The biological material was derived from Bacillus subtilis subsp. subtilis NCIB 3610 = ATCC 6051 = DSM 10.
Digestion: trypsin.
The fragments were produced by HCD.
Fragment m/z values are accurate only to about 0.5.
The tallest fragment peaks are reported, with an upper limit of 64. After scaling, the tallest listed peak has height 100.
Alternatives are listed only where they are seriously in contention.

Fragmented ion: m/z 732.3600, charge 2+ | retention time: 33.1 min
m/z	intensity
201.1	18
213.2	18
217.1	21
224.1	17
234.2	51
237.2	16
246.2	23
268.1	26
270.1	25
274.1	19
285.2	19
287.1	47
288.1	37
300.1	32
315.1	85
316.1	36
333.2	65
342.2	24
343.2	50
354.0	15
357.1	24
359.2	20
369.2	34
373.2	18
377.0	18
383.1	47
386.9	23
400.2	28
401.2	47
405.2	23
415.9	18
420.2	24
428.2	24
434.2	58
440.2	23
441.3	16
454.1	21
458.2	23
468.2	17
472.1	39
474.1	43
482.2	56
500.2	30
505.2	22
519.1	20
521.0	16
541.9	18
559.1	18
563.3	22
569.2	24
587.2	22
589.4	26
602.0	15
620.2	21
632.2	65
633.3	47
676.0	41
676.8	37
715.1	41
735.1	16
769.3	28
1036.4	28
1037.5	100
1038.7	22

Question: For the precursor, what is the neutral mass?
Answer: Neutral mass = 2 × (m/z − 1.00728) = 1462.705 Da.

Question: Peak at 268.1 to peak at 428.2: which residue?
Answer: The match is cysteine (C) with carbamidomethylation: gap 160.1, residue mass 160.0.

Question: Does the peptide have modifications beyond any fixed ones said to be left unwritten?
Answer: Yes; carbamidomethylation on C4.

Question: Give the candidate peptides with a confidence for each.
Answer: IPGC[+57.0215]PGLHPDSWK
Probability correct: 99%
Runners-up: -

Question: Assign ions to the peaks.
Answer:
m/z 333.2: y2 +WK
m/z 420.2: y3 +S
m/z 632.2: y5 +PD
m/z 769.3: y6 +H
m/z 1036.4: y9 +PGL
m/z 676.0: y12^2+ +PGC[+57.0215]
m/z 268.1: b3 +IPG
m/z 428.2: b4 +C[+57.0215]
m/z 315.1: y2-18
m/z 400.2: a4

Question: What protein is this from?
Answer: Polyketide synthase PksM (pksM, P40872), residues 2099 to 2111.

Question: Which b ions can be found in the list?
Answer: b3 and b4.

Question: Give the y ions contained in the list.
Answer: y2, y3, y5, y6, y9 and y12.

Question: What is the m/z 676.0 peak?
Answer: m/z 676.0 is y12^2+: the last 12 residues (PGCPGLHPDSWK), charge 2+.